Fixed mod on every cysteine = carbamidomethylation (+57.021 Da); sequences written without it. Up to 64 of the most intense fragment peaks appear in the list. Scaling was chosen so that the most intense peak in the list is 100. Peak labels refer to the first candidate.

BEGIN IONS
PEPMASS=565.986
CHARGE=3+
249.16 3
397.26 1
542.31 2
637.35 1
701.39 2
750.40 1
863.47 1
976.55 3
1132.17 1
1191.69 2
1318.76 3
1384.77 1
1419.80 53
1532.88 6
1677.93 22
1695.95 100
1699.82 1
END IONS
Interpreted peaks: 750.40 [y6]; 863.47 [y7 +L]; 1318.76 [y11]; 1419.80 [y12 +T]; 1532.88 [y13 +I]; 701.39 [y12-H2O^2]; 249.16 [a2]; 1695.95 [precursor]
Possible identities:
- YITDIVKLNAFDKR: 90%
PTMs: none
Bonds covered: 5 of 13
Protein: Small subunit processome component 20 homolog (Utp20, Q5XG71)
Protein positions: 1425-1438
Precursor neutral mass: 1694.936 Da
Order not fixed by the main ion series: D4-K7, N9-R14

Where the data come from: Species of origin: Mus musculus. The sample: material: kidney. The proteins had been digested by trypsin. MS instrument: timsTOF Pro. Multiply charged fragments may be listed at their singly charged m/z, since the data were charge-deconvoluted.